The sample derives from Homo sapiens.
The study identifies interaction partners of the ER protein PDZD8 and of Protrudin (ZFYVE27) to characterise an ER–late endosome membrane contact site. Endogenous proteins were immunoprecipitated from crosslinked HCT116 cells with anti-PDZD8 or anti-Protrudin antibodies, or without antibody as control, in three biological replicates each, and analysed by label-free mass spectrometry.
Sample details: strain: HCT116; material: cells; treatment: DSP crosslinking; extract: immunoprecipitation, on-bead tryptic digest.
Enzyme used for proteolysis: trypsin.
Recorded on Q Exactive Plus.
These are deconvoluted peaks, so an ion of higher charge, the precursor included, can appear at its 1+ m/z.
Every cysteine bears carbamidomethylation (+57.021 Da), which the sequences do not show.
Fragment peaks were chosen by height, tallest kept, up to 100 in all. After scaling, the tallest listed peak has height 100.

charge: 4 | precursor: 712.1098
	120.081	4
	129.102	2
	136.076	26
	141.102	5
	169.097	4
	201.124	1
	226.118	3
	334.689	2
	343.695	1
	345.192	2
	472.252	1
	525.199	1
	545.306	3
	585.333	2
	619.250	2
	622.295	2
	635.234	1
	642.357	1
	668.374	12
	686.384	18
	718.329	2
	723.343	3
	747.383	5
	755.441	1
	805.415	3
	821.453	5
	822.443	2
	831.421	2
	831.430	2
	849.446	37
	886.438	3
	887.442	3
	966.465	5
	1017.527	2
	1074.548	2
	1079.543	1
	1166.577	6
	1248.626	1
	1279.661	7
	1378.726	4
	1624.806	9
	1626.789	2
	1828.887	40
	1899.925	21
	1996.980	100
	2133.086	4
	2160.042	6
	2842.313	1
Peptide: VRTDITYPAGFMDVISIDKTGENFR
Probability correct: 0.99
Chemical formula: C126H197N33O40S
Calculated mass: 2844.4116 Da
Cleavages seen: 16 of 24
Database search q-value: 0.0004
Precursor neutral mass: 2844.410 Da
Interpreted peaks:
120.081 → b2-NH3++
136.076 → imm(Y)
141.102 → int(PA-CO)
169.097 → int(PA)
201.124 → int(IS)
226.118 → int(PAG)
334.689 → b6-H2O++
343.695 → b6++
472.252 → b4+
585.333 → b5+
619.250 → int(PAGFMD)
622.295 → y5+
668.374 → b6-H2O+
686.384 → b6+
723.343 → y6+
747.383 → y13++
821.453 → a7+
831.421 → b15-H2O++
831.430 → b7-H2O+
849.446 → b7+
886.438 → y15++
966.465 → y8+
1017.527 → b9+
1074.548 → b10+
1079.543 → y9+
1166.577 → y10+
1279.661 → y11+
1378.726 → y12+
1624.806 → y14+
1828.887 → y16+
1899.925 → y17+
1996.980 → y18+
2160.042 → y19+